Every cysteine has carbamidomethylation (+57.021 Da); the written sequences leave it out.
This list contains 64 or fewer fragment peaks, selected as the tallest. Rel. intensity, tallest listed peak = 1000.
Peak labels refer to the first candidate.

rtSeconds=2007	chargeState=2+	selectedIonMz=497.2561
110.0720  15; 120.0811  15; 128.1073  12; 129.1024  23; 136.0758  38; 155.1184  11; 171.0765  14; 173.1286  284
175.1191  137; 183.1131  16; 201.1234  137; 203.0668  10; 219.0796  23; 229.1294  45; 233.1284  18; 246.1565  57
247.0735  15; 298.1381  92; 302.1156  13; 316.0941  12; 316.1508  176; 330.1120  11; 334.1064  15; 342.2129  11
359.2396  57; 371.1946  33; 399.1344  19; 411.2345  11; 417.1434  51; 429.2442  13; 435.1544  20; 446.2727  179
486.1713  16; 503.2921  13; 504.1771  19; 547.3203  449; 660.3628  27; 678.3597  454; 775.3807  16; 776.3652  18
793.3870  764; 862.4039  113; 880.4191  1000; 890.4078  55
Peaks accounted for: 175.1191 -> y1 +R, 246.1565 -> y2 +A, 359.2396 -> y3 +I, 446.2727 -> y4 +S, 547.3203 -> y5 +T, 678.3597 -> y6 +M, 793.3870 -> y7 +D, 880.4191 -> y8 +S, 201.1234 -> b2 +IS, 316.1508 -> b3 +D, 229.1294 -> y2-NH3, 342.2129 -> y3-NH3, 429.2442 -> y4-NH3, 775.3807 -> y7-H2O, 776.3652 -> y7-NH3, 862.4039 -> y8-H2O, 183.1131 -> b2-H2O, 298.1381 -> b3-H2O, 173.1286 -> a2, 203.0668 -> int. SD, 219.0796 -> int. DM-CO, 247.0735 -> int. DM, 316.0941 -> int. SDM-H2O, 334.1064 -> int. SDM, 435.1544 -> int. SDMT
Proposed sequence: ISDMTSIAR - 99%
Chemical formula: C40H72N12O15S | Calculated monoisotopic mass: 992.4961 Da | Mass error: +1.6 ppm | Share of listed intensity explained: 91% | Cleavages seen: 8 of 8 | From protein: Beta-1,3-galactosyl-O-glycosyl-glycoprotein beta-1,6-N-acetylglucosaminyltransferase 3 (GCNT3, O95395) | Protein positions: 354-362 | Taxon: Homo sapiens | Neutral mass: 992.498 Da

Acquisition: The sample was obtained from Homo sapiens. Peptides were fragmented with HCD.